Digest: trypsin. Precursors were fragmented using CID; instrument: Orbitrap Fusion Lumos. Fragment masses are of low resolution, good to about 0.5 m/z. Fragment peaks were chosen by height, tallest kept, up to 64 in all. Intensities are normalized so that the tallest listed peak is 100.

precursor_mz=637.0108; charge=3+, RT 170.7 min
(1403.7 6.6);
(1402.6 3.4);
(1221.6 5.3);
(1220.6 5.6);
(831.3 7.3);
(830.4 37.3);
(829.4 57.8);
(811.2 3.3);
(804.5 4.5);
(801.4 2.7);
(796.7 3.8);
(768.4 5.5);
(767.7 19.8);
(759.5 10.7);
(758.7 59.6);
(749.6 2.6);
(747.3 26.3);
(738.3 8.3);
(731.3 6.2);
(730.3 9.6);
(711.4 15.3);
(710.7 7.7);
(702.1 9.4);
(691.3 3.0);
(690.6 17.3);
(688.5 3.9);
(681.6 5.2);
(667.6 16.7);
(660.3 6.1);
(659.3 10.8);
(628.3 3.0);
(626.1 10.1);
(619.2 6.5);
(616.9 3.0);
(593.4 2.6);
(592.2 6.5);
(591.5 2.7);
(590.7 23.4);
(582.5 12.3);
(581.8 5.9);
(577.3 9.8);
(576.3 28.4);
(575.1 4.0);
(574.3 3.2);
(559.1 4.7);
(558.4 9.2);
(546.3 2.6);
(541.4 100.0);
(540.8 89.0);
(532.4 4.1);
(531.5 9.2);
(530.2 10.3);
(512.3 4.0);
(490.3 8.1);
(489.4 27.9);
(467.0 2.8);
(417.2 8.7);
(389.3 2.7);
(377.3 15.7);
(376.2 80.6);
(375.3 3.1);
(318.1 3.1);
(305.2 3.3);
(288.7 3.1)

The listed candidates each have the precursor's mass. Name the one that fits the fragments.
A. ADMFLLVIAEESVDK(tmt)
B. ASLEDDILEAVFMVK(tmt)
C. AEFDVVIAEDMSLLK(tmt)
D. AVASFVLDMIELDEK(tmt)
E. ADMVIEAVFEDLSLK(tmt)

Best fit: E

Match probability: 99%
Peak annotations: y3^2+ (288.7), b3 (318.1), y1 (376.2), y1 M+1 (377.3), b4 (417.2), y2 (489.4), y2 M+1 (490.3), b5-H2O (512.3), b5 (530.2), y7^2+ (540.8), y3-H2O (558.4), y3 (576.3), y3 M+1 (577.3), y8^2+ (590.7), y9-H2O^2+ (616.9), y9^2+ (626.1), b6 (659.3), b6 M+1 (660.3), b12^2+ (667.6), y10^2+ (690.6), b13-H2O^2+ (702.1), b13^2+ (710.7), b7 (730.3), y11^2+ (747.3), b14-H2O^2+ (758.7), b14^2+ (767.7), y12^2+ (796.7), y5 (804.5), b8 (829.4), b8 M+1 (830.4), b11 (1220.6), b11 M+1 (1221.6), b13-H2O (1402.6)